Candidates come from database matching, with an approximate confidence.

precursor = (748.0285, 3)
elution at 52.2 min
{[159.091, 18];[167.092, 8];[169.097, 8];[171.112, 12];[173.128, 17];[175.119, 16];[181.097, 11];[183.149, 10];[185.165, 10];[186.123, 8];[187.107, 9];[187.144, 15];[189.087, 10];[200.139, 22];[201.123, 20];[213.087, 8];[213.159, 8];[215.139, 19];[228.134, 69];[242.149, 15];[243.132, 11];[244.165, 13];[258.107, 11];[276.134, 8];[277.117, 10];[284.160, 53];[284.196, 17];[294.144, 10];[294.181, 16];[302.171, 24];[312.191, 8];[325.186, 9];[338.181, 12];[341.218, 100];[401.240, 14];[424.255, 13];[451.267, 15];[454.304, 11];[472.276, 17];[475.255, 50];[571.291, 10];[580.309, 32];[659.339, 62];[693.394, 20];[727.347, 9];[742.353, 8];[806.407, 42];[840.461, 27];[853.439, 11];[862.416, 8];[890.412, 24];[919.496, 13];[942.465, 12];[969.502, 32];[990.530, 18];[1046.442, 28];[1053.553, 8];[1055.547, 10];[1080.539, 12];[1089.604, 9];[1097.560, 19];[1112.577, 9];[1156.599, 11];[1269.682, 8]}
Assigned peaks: 175.119: y1 +R; 338.181: y2 +Y; 451.267: y3 +I; 580.309: y4 +E; 693.394: y5 +L; 840.461: y6 +F; 969.502: y7 +E; 1097.560: y8 +Q; 325.186: b3 +(+57.02)-APV; 424.255: b4 +V; 571.291: b5 +M(+15.99); 1046.442: b10; 1080.539: y8-NH3; 742.353: prec-NH3^3+
Peptide matches:
  (+57.02)-APVVM(+15.99)GSSEDVQEFLEIYR: 0.60

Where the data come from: Runs compare knockout and wild-type samples across two acquisition batches. The later batch pairs liver and lung samples from individual knockout and wild-type animals; the earlier batch splits samples into H and L groups. Conditions of this sample: material: liver. Proteolysis: trypsin. Fragmented using HCD.